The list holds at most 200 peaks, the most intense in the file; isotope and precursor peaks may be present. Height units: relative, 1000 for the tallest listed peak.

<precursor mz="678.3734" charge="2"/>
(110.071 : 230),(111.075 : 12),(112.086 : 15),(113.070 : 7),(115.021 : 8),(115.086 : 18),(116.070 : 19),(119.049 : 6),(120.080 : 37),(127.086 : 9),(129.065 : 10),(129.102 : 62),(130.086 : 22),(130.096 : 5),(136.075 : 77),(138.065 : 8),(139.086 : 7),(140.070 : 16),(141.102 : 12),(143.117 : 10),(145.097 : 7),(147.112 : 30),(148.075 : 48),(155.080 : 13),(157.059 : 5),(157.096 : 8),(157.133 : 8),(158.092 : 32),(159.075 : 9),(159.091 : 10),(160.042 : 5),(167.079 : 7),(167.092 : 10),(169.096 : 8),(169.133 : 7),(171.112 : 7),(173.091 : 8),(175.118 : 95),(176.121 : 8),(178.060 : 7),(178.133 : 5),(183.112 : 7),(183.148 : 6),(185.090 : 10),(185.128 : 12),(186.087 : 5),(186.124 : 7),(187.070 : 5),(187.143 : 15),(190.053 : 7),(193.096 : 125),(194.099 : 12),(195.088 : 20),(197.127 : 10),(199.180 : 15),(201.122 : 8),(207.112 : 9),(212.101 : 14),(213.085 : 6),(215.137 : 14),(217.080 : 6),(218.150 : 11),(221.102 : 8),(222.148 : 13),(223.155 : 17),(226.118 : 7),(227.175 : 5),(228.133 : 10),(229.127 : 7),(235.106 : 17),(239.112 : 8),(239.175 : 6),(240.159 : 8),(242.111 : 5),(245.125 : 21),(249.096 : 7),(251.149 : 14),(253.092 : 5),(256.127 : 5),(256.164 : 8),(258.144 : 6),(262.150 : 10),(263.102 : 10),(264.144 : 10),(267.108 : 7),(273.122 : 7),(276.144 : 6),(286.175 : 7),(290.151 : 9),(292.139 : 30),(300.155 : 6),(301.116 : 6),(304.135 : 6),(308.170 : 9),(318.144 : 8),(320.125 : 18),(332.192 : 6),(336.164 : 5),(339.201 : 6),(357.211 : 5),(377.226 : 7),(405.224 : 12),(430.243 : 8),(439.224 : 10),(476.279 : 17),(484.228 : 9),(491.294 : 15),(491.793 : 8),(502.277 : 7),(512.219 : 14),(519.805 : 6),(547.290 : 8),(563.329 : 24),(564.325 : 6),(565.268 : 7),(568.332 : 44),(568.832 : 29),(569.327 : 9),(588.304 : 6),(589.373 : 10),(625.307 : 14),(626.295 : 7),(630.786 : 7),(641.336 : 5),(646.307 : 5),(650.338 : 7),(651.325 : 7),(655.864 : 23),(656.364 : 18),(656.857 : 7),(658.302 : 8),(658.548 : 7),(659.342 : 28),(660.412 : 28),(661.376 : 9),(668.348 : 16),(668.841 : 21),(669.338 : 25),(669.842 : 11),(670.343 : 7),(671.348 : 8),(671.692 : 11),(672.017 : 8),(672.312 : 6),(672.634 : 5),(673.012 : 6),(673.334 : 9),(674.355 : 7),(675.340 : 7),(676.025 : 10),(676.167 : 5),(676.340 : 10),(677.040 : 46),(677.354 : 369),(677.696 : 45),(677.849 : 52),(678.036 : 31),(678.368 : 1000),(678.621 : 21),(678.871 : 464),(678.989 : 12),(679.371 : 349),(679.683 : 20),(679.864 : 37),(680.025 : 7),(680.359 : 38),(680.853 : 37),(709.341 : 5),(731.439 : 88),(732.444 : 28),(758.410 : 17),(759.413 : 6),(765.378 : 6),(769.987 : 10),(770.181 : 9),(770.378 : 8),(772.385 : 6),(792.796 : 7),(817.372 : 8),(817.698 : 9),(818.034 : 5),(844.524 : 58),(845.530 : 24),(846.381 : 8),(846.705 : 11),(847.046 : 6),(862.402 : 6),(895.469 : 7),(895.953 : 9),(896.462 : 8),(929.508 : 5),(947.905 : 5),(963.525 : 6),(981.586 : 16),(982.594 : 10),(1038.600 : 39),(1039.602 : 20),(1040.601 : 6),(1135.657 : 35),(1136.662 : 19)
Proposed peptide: [Carbamidomethyl]-YPGHLAAITLSR
Match confidence: 90%
Also possible: none found
Formula: C61H98N18O17
Mass error: -2.6 ppm
Share of listed intensity explained: 61%
Bonds covered: 9 of 11
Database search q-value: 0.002
Organism: Homo sapiens
Observed mass: 1354.732 Da
Stretches of unproven order: T9-L10
Annotation: precursor²⁺ at 678.368; precursor²⁺ iso1 at 678.871; precursor²⁺ iso2 at 679.371; immonium H at 110.071; a1 at 193.096; y1 at 175.118; y7 at 731.439; immonium Y at 136.075; y8 at 844.524; y11²⁺ at 568.332; y10 at 1038.600; y11 at 1135.657; y1-NH3 at 158.092; int. PGH at 292.139; y11²⁺ iso1 at 568.832; y7 iso1 at 732.444; y8 iso1 at 845.530; y2-NH3 at 245.125; int. GH at 195.088; y10 iso1 at 1039.602; y11 iso1 at 1136.662; y4 at 476.279; int. HL-CO at 223.155; y9 at 981.586; immonium R-NH3 at 112.086; int. IT-CO at 187.143; y9²⁺ at 491.294; b4 at 512.219; int. HL at 251.149; int. IT at 215.137; b5 at 625.307; int. PG at 155.080; int. PGHL at 405.224; int. LA at 185.128; immonium H iso1 at 111.075; a1 iso1 at 194.099; y9 iso1 at 982.594; y5 at 589.373; int. IT-H2O at 197.127; y2 at 262.150; int. GH-CO at 167.092; a4 at 484.228; a2 at 290.151; int. GHL at 308.170; int. PG-CO at 127.086; b2 at 318.144; y9²⁺ iso1 at 491.793; int. LAA at 256.164; int. LA-CO at 157.133; y1 iso1 at 176.121; int. LS at 201.122; int. LS-H2O at 183.112; int. AIT at 286.175; y10 iso2 at 1040.601; y10²⁺ at 519.805; int. AAIT at 357.211

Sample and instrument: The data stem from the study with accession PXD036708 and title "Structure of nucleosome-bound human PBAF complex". Material from Homo sapiens was analysed. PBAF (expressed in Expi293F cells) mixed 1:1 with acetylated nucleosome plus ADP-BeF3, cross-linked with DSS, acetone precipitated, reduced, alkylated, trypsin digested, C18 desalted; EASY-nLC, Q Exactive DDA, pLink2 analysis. Sample conditions: strain: Expi293F; material: purified recombinant PBAF complex bound to acetylated nucleosome; treatment: DSS cross-linking with ADP-BeF3. Proteolysis was carried out with trypsin. Measured on Q Exactive (HCD).